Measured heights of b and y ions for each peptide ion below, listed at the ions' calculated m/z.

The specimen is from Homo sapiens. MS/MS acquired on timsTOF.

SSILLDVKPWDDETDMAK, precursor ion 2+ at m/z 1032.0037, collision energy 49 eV
- 218.150 <17> y2
- 288.155 <33> b3
- 349.190 <36> y3
- 401.239 <91> b4
- 464.217 <17> y4
- 514.324 <47> b5
- 565.265 <17> y5
- 629.350 <100> b6
- 694.308 <31> y6
- 728.419 <36> b7
- 809.335 <22> y7
- 856.514 <13> b8
- 924.362 <17> y8
- 953.567 <21> b9
- 1110.441 <2> y9
- 1139.646 <9> b10
- 1207.494 <50> y10
- 1254.673 <11> b11
- 1335.589 <11> y11
- 1369.700 <16> b12
- 1434.657 <14> y12
- 1498.742 <13> b13
- 1549.684 <9> y13
- 1662.768 <11> y14

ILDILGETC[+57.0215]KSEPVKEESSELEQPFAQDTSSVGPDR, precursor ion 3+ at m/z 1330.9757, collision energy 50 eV
- 342.202 <50> b3
- 455.286 <100> b4
- 543.289 <35> y5
- 933.427 <40> y9
- 1061.486 <38> y10
- 1504.703 <57> y14
- 1633.745 <39> y15

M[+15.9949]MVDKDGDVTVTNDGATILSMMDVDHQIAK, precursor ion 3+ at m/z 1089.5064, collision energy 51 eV
- 279.083 <58> b2
- 378.152 <37> b3
- 459.293 <21> y4
- 493.179 <25> b4
- 528.761 <39> y9^2+
- 554.736 <52> b10^2+
- 596.352 <58> y5
- 621.273 <42> b5
- 654.794 <25> b12^2+
- 736.300 <33> b6
- 793.322 <17> b7
- 801.405 <41> y14^2+
- 883.882 <100> b17^2+
- 908.349 <37> b8
- 922.948 <58> y17^2+
- 1007.417 <6> b9
- 1030.493 <18> y19^2+
- 1056.514 <30> y9
- 1108.465 <20> b10
- 1130.551 <57> y21^2+
- 1171.523 <32> b22^2+
- 1187.555 <11> y10
- 1207.533 <26> b11
- 1274.587 <32> y11
- 1387.670 <27> y12
- 1537.651 <25> b14

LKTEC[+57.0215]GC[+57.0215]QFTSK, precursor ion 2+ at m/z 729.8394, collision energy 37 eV
- 242.186 <71> b2
- 482.261 <78> y4
- 610.320 <44> y5
- 632.307 <100> b5
- 827.372 <52> y7
- 849.359 <28> b7
- 987.402 <20> y8
- 1217.493 <36> y10

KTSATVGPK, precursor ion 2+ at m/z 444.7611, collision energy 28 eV
- 230.150 <5> b2
- 244.166 <7> y2
- 301.187 <27> y3
- 317.182 <3> b3
- 388.219 <2> b4
- 400.255 <14> y4
- 489.267 <7> b5
- 501.303 <12> y5
- 572.340 <12> y6
- 588.335 <3> b6
- 645.357 <8> b7
- 659.372 <55> y7
- 742.409 <18> b8
- 760.420 <100> y8